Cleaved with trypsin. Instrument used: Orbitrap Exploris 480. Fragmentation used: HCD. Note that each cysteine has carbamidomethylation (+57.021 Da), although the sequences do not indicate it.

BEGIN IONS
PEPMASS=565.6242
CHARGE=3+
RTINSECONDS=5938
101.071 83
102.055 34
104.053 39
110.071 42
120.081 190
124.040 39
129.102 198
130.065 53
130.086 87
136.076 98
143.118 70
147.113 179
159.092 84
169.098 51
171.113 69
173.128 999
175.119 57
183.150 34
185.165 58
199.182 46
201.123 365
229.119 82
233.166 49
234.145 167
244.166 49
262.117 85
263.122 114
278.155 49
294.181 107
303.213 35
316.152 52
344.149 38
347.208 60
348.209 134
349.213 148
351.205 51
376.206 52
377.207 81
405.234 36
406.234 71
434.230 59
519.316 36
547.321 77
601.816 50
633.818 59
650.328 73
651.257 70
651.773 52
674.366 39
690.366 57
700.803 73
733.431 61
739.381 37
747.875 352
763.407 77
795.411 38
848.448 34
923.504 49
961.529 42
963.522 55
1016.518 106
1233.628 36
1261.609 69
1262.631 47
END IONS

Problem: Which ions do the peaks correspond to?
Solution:
y1	147.113
y2	234.145
y8	923.504
y11++	633.818
y12++	690.366
y13++	747.875
b2	201.123
b3	316.152
b11	1261.609
y1-H2O	129.102
y1-NH3	130.086
a2	173.128
DL internal	229.119
immonium F	120.081

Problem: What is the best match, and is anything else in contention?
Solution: TVDLDDLADRFTVSK - 99%